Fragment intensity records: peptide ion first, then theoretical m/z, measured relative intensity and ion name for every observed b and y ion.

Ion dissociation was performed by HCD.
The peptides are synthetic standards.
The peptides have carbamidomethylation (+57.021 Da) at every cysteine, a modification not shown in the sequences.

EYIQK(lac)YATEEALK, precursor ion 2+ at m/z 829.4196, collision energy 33
147.113 -> I=1.000 <y1>
260.197 -> I=0.288 <y2>
293.113 -> I=0.885 <b2>
331.234 -> I=0.274 <y3>
460.277 -> I=0.344 <y4>
589.319 -> I=0.230 <y5>
756.367 -> I=0.471 <b12(2+)>
761.404 -> I=0.394 <y7>
924.467 -> I=0.727 <y8>
1124.583 -> I=0.522 <y9>

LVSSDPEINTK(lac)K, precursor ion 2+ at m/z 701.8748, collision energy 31
147.113 -> I=0.065 <y1>
213.160 -> I=0.738 <b2>
300.192 -> I=0.124 <b3>
347.229 -> I=0.114 <y2>
387.224 -> I=0.014 <b4>
448.277 -> I=0.107 <y3>
451.253 -> I=0.280 <y7(2+)>
502.251 -> I=0.066 <b5>
508.767 -> I=0.025 <y8(2+)>
552.283 -> I=0.001 <y9(2+)>
562.320 -> I=0.268 <y4>
595.799 -> I=0.004 <y10(2+)>
599.304 -> I=0.001 <b6>
645.333 -> I=0.015 <y11(2+)>
675.404 -> I=0.141 <y5>
728.346 -> I=0.024 <b7>
804.446 -> I=0.056 <y6>
841.430 -> I=0.001 <b8>
901.499 -> I=1.000 <y7>
955.473 -> I=0.002 <b9>
1016.526 -> I=0.113 <y8>
1056.521 -> I=0.001 <b10>
1103.558 -> I=0.134 <y9>
1190.590 -> I=0.634 <y10>
1289.658 -> I=0.028 <y11>

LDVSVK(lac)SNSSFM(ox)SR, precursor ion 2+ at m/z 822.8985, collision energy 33
175.119 -> I=0.208 <y1>
229.118 -> I=0.466 <b2>
262.151 -> I=0.127 <y2>
328.187 -> I=0.181 <b3>
409.186 -> I=0.064 <y3>
415.219 -> I=0.341 <b4>
514.287 -> I=0.058 <b5>
556.255 -> I=0.048 <y4>
566.259 -> I=0.077 <y9(2+)>
643.287 -> I=0.083 <y5>
730.319 -> I=0.146 <y6>
735.843 -> I=0.119 <b13(2+)>
844.362 -> I=0.281 <y7>
931.394 -> I=1.000 <y8>
1131.510 -> I=0.972 <y9>
1230.578 -> I=0.324 <y10>
1317.610 -> I=0.304 <y11>